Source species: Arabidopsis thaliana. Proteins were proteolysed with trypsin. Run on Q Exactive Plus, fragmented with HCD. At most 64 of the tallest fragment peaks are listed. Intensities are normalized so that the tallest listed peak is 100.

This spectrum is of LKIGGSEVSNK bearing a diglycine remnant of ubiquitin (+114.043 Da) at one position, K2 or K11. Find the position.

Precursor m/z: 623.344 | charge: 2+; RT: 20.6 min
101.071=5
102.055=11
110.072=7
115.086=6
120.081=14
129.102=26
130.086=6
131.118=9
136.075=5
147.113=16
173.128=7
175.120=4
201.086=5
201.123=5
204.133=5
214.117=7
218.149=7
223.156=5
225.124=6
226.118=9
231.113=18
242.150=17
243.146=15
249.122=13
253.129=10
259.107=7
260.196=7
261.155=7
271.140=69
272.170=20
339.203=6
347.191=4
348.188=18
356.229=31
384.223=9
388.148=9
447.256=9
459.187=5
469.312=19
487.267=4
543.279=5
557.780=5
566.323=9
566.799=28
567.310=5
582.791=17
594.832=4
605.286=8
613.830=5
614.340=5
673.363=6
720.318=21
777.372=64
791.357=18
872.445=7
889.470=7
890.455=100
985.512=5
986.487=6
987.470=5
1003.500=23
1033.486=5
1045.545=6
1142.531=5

The residue carrying it is K2: LK[GG]IGGSEVSNK. A modification at K2 accounts for y3 at 348.188, b2 at 356.229 and y9 at 890.455, whereas one at K11 does not.

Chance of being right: 99%
Annotated peaks:
102.06 imm. E
129.10 y1-H2O
130.09 y1-NH3
147.11 y1
243.15 y2-H2O
261.16 y2
339.20 b2-NH3
348.19 y3
356.23 b2
447.26 y4
469.31 b3
566.32 b5-NH3
566.80 y10²⁺
614.34 precursor-H2O²⁺
777.37 y8
872.45 y9-H2O
890.46 y9